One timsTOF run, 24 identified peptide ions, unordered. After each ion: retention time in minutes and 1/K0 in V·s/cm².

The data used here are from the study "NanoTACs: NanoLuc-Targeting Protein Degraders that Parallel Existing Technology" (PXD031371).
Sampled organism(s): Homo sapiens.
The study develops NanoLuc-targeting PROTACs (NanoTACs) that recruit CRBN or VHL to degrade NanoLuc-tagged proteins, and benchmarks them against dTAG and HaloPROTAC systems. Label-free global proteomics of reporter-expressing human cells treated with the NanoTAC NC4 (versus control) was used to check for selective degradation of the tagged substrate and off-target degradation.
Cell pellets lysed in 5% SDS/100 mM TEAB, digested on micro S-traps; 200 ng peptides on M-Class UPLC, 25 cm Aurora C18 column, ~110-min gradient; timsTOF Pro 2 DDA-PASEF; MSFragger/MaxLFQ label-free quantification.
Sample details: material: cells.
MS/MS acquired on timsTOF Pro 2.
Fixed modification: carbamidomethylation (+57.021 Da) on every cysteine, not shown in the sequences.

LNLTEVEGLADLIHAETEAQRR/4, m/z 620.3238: 103.1 min, 1/K0 0.873
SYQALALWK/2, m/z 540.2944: 80.1 min, 1/K0 0.841
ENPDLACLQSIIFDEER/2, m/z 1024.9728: 106.9 min, 1/K0 1.141
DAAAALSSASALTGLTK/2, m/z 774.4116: 91.4 min, 1/K0 1.107
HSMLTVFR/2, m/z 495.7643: 55.2 min, 1/K0 0.829
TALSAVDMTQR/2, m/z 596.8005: 54.6 min, 1/K0 0.872
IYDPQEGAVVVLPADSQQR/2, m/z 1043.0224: 79.8 min, 1/K0 1.131
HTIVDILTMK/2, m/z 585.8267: 83.5 min, 1/K0 0.858
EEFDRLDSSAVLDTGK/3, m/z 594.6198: 71.7 min, 1/K0 0.845
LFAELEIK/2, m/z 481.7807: 79.4 min, 1/K0 0.814
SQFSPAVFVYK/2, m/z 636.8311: 81.9 min, 1/K0 0.901
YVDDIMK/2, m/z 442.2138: 49.4 min, 1/K0 0.779
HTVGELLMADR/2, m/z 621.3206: 61.4 min, 1/K0 0.909
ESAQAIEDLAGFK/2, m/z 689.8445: 83.0 min, 1/K0 0.946
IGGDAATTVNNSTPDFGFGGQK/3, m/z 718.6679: 77.7 min, 1/K0 0.941
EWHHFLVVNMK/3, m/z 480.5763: 69.8 min, 1/K0 0.826
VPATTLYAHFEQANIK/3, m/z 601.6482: 74.9 min, 1/K0 0.867
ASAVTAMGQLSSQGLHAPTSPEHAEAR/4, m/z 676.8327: 67.9 min, 1/K0 0.879
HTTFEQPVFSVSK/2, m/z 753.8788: 61.5 min, 1/K0 0.987
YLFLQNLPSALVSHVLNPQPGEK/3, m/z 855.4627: 109.9 min, 1/K0 0.955
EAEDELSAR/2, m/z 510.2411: 35.8 min, 1/K0 0.801
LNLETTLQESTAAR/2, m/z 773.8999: 93.2 min, 1/K0 1.020
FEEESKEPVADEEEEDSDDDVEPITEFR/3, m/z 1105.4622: 82.5 min, 1/K0 1.019
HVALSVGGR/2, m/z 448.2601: 34.2 min, 1/K0 0.800